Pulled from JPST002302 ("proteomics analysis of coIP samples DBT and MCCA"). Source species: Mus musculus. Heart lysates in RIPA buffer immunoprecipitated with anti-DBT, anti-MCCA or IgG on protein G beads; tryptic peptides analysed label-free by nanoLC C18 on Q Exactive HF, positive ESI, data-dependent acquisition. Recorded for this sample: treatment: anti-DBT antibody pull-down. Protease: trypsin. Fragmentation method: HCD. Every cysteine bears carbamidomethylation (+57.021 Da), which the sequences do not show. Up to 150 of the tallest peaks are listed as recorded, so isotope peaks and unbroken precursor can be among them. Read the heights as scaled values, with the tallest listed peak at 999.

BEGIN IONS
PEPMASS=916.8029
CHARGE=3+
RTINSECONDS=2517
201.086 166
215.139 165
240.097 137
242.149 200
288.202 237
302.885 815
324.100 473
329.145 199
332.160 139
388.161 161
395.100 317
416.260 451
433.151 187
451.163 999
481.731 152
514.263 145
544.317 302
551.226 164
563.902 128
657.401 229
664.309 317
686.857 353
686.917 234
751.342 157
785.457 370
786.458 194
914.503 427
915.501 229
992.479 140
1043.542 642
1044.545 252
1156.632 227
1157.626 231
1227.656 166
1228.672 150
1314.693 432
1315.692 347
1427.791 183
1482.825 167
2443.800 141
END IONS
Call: YCVQLSQIQ[+0.9840]AQISALEEQLQQIR at M+1 [tentative, 45%]; or YCVQLSQIQAQ[+0.9840]ISALEEQLQQIR at M+1 [tentative, 40%]
Peak annotations, taking the likeliest candidate:
ion	m/z
int Q[+0.9840]A	201.09
int QL	242.15
y2	288.20
b2	324.10
int Q[+0.9840]AQ	329.15
int CVQ	388.16
y3	416.26
y4	544.32
b4	551.23
y5	657.40
b5	664.31
b6	751.34
y6	785.46
y6 13C	786.46
y7	914.50
y7 13C	915.50
b8	992.48
y8	1043.54
y8 13C	1044.55
y9	1156.63
y9 13C	1157.63
y10	1227.66
y11	1314.69
y11 13C	1315.69
y12	1427.79